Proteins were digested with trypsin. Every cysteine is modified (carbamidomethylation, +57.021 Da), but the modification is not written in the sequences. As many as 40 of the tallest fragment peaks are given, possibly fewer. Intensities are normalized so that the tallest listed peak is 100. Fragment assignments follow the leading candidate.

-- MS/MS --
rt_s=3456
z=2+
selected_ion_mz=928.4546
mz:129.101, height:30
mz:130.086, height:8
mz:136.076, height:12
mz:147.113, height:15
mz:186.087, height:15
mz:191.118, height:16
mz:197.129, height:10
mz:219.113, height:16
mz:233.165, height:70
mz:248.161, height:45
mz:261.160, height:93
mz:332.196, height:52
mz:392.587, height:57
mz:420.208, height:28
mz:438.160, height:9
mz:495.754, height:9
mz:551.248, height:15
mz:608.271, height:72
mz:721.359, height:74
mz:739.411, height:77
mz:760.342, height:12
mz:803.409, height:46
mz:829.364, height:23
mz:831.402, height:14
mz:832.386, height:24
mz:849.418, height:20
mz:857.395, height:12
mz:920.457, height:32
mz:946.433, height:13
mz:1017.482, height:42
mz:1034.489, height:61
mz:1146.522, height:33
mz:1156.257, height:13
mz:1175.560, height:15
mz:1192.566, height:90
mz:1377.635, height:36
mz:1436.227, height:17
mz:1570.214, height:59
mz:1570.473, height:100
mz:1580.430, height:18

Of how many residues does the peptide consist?
Residue count: 18.

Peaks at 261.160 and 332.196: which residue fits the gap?
Measured gap 71.036 versus residue mass 71.037: a match to alanine (A).

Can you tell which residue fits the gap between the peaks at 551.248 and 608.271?
For a gap of 57.023, the match is glycine (G), with residue mass 57.021.

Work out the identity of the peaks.
y1 +K 147.113 | y2 +T 248.161 | y4 +GD 420.208 | y5 +M 551.248 | y6 +G 608.271 | y8 +QL 849.418 | y9 +A 920.457 | y10 +N 1034.489 | y12 +GT 1192.566 | y14 +GQ 1377.635 | b2 +LF 261.160 | b3 +A 332.196 | b7 721.359 | y1-H2O 129.101 | y1-NH3 130.086 | y8-H2O 831.402 | y8-NH3 832.386 | y10-NH3 1017.482 | a2 233.165 | int GQ 186.087 | int FA-CO 191.118 | int FA 219.113

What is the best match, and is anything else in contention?
LFAFGQGTNAQLGMGDTK
ID confidence: 0.99

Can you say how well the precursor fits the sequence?
The computed m/z is 928.4540; the error is therefore +0.7 ppm.

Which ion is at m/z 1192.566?
Peak m/z 1192.566 -> y12: the last 12 residues (GTNAQLGMGDTK), charge 1+.